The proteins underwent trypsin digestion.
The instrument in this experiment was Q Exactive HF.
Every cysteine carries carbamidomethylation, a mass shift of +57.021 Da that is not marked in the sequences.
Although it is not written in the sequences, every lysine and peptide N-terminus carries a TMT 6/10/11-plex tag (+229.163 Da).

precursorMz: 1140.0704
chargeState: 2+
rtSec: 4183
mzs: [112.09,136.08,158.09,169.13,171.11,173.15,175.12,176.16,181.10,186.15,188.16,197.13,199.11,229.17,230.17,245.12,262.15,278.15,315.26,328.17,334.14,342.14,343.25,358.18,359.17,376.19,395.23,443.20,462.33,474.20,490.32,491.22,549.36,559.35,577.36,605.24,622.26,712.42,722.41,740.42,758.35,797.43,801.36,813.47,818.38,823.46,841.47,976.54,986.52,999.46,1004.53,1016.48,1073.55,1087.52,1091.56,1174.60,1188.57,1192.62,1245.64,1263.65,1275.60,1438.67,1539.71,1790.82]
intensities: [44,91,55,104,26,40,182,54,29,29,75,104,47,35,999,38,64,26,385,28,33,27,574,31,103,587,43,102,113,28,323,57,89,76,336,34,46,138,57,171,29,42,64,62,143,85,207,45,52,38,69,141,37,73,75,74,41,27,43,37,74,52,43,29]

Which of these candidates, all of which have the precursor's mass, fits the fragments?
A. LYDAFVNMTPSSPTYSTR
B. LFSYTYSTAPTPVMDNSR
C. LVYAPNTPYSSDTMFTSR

B, peptide LFSYTYSTAPTPVMDNSR. b and y ions matched: 2 for A, 21 for B and 3 for C.

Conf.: confident
Ions assigned: 230.17 = intact tag, 376.19 = y3, 343.25 = b1, 315.26 = a1, 577.36 = b3, 490.32 = b2, 841.47 = b5, 175.12 = y1, 740.42 = b4, 818.38 = y7, 1016.48 = y9, 712.42 = a4, 462.33 = a2, 169.13 = internal PV-CO, 197.13 = internal PV, 359.17 = y3-NH3, 443.20 = internal PVMD, 136.08 = imm Y, 549.36 = a3, 823.46 = b5-H2O, 559.35 = b3-H2O, 1091.56 = b7, 1275.60 = y12, 1174.60 = b8-H2O, 1087.52 = y10, 1004.53 = b6, 262.15 = y2, 801.36 = y7-NH3, 813.47 = a5, 491.22 = y4, 722.41 = b4-H2O, 158.09 = y1-NH3, 1438.67 = y13, 986.52 = b6-H2O, 199.11 = internal PT, 622.26 = y5, 976.54 = a6, 112.09 = imm R-NH3, 1245.64 = b9-H2O, 395.23 = internal PTPV, 1539.71 = y14, 1188.57 = y11, 245.12 = y2-NH3, 999.46 = y9-NH3, 1263.65 = b9, 1073.55 = b7-H2O, 605.24 = y5-NH3, 358.18 = y3-H2O, 181.10 = internal PT-H2O, 328.17 = internal PVM, 474.20 = y4-NH3, 1192.62 = b8, 171.11 = internal PT-CO